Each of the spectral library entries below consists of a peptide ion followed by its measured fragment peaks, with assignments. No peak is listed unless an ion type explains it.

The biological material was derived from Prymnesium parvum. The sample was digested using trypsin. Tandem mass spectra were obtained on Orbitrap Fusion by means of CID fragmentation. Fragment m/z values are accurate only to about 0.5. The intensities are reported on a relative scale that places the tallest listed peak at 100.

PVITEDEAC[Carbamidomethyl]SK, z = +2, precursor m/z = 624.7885
197.1   31 <b2> | 310.2   26 <b3> | 393.3   9 <b4-H2O> |
411.3   11 <b4> | 465.2   9 <y4> | 517.7   12 <y9-H2O++> |
526.8   5 <y9++> | 540.3   9 <b5> | 594.2   18 <y5> |
615.7   90 <p-H2O++> | 655.3   10 <b6> | 709.4   27 <y6> |
784.4   4 <b7> | 838.3   37 <y7> | 855.4   5 <b8> |
939.4   89 <y8> | 1052.5   100 <y9>
Probability: 99%